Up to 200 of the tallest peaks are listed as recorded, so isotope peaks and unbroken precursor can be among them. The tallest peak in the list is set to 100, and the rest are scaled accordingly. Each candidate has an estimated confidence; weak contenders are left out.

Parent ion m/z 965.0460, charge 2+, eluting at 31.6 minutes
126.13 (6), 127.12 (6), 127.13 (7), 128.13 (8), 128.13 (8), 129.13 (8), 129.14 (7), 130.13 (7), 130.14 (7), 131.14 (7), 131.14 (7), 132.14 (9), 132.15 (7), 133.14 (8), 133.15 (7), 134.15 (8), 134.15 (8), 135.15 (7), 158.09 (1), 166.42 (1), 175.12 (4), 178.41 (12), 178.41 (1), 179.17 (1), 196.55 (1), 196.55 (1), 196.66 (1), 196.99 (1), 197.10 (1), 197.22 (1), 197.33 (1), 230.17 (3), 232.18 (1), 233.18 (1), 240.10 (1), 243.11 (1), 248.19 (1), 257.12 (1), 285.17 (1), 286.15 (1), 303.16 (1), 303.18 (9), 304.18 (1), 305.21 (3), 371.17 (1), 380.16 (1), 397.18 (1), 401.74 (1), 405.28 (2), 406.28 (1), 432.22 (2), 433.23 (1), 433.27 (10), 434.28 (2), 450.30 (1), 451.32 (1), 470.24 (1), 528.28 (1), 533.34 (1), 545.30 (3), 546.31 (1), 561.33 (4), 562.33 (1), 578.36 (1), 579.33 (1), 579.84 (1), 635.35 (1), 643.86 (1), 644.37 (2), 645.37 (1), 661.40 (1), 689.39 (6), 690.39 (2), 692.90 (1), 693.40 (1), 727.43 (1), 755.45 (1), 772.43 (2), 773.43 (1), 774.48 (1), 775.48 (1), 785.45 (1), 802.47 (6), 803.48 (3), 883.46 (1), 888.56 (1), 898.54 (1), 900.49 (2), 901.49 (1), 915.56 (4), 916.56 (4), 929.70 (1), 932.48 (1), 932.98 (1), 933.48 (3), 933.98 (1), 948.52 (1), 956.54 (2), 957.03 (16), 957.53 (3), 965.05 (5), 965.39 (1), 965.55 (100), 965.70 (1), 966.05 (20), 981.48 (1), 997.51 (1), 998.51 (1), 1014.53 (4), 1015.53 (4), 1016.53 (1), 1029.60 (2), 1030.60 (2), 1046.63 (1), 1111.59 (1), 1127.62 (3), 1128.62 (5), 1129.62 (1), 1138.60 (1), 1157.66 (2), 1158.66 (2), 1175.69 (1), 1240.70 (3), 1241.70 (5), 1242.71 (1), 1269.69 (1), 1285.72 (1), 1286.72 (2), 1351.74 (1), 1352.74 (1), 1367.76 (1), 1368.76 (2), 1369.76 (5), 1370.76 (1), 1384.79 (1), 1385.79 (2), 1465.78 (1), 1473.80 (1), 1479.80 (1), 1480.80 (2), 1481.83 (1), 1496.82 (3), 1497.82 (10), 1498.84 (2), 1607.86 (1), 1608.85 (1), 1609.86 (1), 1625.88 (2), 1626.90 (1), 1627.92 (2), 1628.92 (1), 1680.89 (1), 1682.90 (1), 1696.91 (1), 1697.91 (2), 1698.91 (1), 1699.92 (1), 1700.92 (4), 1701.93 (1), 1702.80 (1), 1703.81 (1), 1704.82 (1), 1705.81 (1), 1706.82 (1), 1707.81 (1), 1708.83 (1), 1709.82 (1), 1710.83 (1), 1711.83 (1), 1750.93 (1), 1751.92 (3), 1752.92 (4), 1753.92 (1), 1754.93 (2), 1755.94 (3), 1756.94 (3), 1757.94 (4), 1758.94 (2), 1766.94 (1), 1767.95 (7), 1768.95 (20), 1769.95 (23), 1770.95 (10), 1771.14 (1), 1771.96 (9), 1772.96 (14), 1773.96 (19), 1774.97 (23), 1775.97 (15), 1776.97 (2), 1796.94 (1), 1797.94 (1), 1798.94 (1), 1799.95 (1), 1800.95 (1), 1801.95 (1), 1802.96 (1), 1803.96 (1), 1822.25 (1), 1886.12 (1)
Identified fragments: 126.13: reporter ion; 127.12: reporter ion; 127.13: reporter ion; 128.13: reporter ion; 128.13: reporter ion; 129.13: reporter ion; 129.14: reporter ion; 130.13: reporter ion; 130.14: reporter ion; 131.14: reporter ion; 131.14: reporter ion; 132.14: reporter ion; 132.15: reporter ion; 133.14: reporter ion; 133.15: reporter ion; 134.15: reporter ion; 134.15: reporter ion; 135.15: reporter ion; 158.09: y1-NH3; 175.12: y1; 285.17: y2-H2O; 286.15: y2-NH3; 303.18: y2; 304.18: y2 isotope; 305.21: cleaved tag; 371.17: int(NQQ); 405.28: a1; 406.28: a1 isotope; 432.22: y3; 433.23: y3 isotope; 433.27: b1; 434.28: b1 isotope; 470.24: int(NQQV); 528.28: y4-NH3; 533.34: a2; 545.30: y4; 546.31: y4 isotope; 561.33: b2; 562.33: b2 isotope; 644.37: y5; 645.37: y5 isotope; 661.40: a3; 689.39: b3; 690.39: b3 isotope; 772.43: y6; 773.43: y6 isotope; 774.48: a4; 775.48: a4 isotope; 785.45: b4-NH3; 802.47: b4; 803.48: b4 isotope; 883.46: y7-NH3; 898.54: b5-NH3; 900.49: y7; 901.49: y7 isotope; 915.56: b5; 916.56: b5 isotope; 956.54: prec-NH3++; 965.05: prec++; 997.51: y8-NH3; 998.51: y8-NH3 isotope; 1014.53: y8; 1015.53: y8 isotope; 1016.53: y8 2nd isotope; 1029.60: b6; 1030.60: b6 isotope; 1127.62: y9; 1157.66: b7; 1158.66: b7 isotope; 1240.70: y10; 1285.72: b8; 1286.72: b8 isotope; 1367.76: b9-NH3; 1368.76: y11; 1384.79: b9; 1479.80: y12-NH3; 1480.80: y12-NH3 isotope; 1496.82: y12
Best hit: [TMTpro]-QQQLLNQQVLEQR, near certain
Elemental formula: C76[13C]7H142N24[15N]2O26; Theoretical neutral mass: 1928.0764 Da; Error: +0.5 ppm; Share of listed intensity explained: 39%; Cleavages seen: 12 of 12; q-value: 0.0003; Protein match: Regulatory factor X-associated protein (RFXAP, O00287); Protein's organism: Homo sapiens; Neutral mass: 1928.077 Da

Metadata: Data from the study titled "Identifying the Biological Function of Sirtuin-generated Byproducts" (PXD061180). In terms of species, the sample is from Homo sapiens. Sample details: strain: HCT116; material: cell lysate; extract: soluble fraction after 48-58 °C heat gradient; multiplexed treatments: water control, O-acetyl-ADP-ribose, ADP-ribose, nicotinamide, NAD, AMP (1 mM each). The protein sample was treated with trypsin for digestion. MS2 spectra: HCD, acquired on Orbitrap Fusion Lumos.